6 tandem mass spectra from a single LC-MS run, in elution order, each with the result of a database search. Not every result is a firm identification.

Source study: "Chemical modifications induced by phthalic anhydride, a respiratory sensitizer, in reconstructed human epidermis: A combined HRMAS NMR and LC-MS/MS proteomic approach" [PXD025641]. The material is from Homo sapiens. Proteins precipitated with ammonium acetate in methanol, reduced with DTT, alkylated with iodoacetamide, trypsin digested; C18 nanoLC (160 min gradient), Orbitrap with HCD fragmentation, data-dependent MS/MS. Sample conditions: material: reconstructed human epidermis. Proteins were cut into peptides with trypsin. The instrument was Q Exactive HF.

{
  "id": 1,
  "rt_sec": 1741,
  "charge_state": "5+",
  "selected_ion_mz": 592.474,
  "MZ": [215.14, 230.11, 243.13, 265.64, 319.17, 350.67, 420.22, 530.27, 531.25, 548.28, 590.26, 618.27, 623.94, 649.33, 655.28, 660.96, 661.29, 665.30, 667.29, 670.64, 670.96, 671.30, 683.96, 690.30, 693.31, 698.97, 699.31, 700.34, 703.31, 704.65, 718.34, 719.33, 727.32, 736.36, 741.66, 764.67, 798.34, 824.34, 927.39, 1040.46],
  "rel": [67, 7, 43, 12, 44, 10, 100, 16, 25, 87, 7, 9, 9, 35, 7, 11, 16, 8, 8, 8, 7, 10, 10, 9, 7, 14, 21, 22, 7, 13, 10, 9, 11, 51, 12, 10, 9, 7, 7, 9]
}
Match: LETTHGQTGDTTRHGHSGYGQSTQTGSR selected as M+1
Assignment confidence: 35%
Could also be: anything else - 65%
Annotated peaks: 215.14 (a2), 230.11 (int QT), 243.13 (b2), 265.64 (y5-H2O++), 319.17 (y3), 420.22 (y4), 530.27 (y5-H2O), 531.25 (y5-NH3), 548.28 (y5), 649.33 (y6), 703.31 (y14-NH3++), 718.34 (y7-H2O), 719.33 (y7-NH3), 736.36 (y7), 1040.46 (b10)

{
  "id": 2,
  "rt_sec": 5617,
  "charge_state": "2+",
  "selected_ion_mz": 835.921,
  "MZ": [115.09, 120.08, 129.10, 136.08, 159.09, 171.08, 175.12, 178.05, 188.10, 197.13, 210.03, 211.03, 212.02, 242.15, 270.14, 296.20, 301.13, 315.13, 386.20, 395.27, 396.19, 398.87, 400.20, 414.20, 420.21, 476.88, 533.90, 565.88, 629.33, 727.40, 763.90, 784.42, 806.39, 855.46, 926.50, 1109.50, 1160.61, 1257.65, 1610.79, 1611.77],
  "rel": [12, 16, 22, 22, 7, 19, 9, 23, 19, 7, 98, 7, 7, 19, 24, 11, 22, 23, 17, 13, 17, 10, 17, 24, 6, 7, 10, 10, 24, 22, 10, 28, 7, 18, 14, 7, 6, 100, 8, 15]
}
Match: GSP[Oxidation]GVPSFAAGPPISEGK
Assignment confidence: 75%
Could also be: anything else - 25%
Annotated peaks: 120.08 (imm F), 129.10 (y1-H2O), 171.08 (int P[Oxidation]G), 197.13 (int VP), 270.14 (int P[Oxidation]GV), 315.13 (b4), 386.20 (a5), 396.19 (b5-H2O), 414.20 (b5), 420.21 (y4), 629.33 (y13++), 727.40 (y7), 763.90 (y16++), 784.42 (y8), 855.46 (y9), 926.50 (y10), 1160.61 (y12), 1257.65 (y13)

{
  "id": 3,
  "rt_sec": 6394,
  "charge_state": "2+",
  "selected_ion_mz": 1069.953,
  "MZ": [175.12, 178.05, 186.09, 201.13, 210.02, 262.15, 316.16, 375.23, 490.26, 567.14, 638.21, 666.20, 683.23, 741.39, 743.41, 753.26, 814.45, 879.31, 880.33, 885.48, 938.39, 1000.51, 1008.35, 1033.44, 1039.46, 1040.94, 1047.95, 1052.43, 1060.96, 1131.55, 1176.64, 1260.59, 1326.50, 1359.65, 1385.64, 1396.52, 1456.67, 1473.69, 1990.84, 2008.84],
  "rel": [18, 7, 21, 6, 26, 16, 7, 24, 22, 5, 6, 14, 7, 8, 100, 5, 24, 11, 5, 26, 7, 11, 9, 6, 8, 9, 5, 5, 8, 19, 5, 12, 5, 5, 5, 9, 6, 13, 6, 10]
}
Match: GQVGGDVNVEMDAAPGVDLSR and an iron(III) ion in place of three protons (+52.911 Da), position not fixed by the fragments
Assignment confidence: 90%
Annotated peaks: 175.12 (y1), 186.09 (b2), 262.15 (y2), 375.23 (y3), 490.26 (y4), 567.14 (b6), 638.21 (a7), 666.20 (b7), 743.41 (y7), 814.45 (y8), 879.31 (b9), 885.48 (y9), 1000.51 (y10), 1008.35 (b10), 1131.55 (y11), 1260.59 (y12), 1359.65 (y13), 1456.67 (y14-NH3), 1473.69 (y14)

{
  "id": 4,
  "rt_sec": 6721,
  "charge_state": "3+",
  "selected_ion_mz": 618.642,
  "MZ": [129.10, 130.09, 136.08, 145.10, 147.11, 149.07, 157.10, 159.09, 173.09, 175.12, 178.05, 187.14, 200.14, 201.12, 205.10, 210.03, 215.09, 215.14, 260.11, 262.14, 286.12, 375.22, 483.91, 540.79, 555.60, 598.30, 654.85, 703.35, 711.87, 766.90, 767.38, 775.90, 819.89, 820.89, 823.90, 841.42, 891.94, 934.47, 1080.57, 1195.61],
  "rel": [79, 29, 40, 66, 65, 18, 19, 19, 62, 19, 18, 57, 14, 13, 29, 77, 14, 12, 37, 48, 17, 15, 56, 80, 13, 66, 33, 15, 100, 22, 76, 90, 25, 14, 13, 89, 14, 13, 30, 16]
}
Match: ATMQNLN[Deamidated]DRLASYLDK
Assignment confidence: 99%
Annotated peaks: 129.10 (y1-H2O), 130.09 (y1-NH3), 136.08 (imm Y), 145.10 (a2), 147.11 (y1), 173.09 (b2), 260.11 (int MQ), 262.14 (y2), 286.12 (b3-H2O), 375.22 (y3), 540.79 (y9++), 598.30 (y10++), 654.85 (y11++), 703.35 (y12-NH3++), 711.87 (y12++), 766.90 (y13-H2O++), 767.38 (y13-NH3++), 775.90 (y13++), 841.42 (y14++), 891.94 (y15++), 1080.57 (y9)

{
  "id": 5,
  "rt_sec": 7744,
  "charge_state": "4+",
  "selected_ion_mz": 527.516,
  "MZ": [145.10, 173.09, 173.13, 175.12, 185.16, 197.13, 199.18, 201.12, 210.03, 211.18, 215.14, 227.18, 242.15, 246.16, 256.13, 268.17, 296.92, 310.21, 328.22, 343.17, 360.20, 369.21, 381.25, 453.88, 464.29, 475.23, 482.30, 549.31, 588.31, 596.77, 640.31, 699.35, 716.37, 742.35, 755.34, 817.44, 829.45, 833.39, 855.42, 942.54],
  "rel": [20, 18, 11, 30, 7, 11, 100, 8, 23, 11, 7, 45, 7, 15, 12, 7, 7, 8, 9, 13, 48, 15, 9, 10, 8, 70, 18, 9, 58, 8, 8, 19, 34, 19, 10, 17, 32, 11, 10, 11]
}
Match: ILTATVDNANVLLQIDNAR plus an iron(III) ion in place of three protons (+52.911 Da), site not determined
Assignment confidence: 90%
Annotated peaks: 145.10 (int TA-CO), 173.09 (int TA), 173.13 (int TV-CO), 175.12 (y1), 197.13 (int LT-H2O), 199.18 (a2), 201.12 (int TV), 215.14 (int LT), 227.18 (b2), 242.15 (int LQ), 246.16 (y2), 310.21 (b3-H2O), 328.22 (b3), 343.17 (y3-NH3), 360.20 (y3), 381.25 (b4-H2O), 475.23 (y4), 482.30 (b5-H2O), 588.31 (y5), 699.35 (y6-NH3), 716.37 (y6), 829.45 (y7), 942.54 (y8)

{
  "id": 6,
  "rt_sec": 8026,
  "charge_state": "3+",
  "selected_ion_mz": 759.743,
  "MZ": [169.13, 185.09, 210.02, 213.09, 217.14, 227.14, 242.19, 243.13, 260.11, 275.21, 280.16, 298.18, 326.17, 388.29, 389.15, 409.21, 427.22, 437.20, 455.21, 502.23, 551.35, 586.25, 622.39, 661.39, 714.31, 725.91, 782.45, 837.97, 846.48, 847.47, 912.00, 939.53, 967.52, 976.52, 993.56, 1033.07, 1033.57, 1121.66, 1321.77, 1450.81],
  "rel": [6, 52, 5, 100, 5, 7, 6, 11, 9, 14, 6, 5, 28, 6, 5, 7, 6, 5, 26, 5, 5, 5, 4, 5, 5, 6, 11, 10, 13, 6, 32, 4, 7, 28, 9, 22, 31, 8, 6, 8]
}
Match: [Delta:H(2)C(2)]-ADLEMQIESLKEELAYLKK
Assignment confidence: 85%
Could also be: anything else - 15%
Annotated peaks: 185.09 (a2), 213.09 (b2), 242.19 (int LK), 243.13 (int LE), 260.11 (int MQ), 275.21 (y2), 298.18 (a3), 326.17 (b3), 388.29 (y3), 389.15 (int EMQ), 427.22 (a4), 437.20 (b4-H2O), 455.21 (b4), 502.23 (int LEMQ), 551.35 (y4), 586.25 (b5), 622.39 (y5), 661.39 (y11++), 714.31 (b6), 725.91 (y12++), 782.45 (y13++), 837.97 (y14-NH3++), 846.48 (y14++), 912.00 (y15++), 967.52 (y16-H2O++), 976.52 (y16++), 993.56 (y8), 1033.07 (y17++), 1033.57 (y17++ M+1), 1121.66 (y9), 1321.77 (y11), 1450.81 (y12)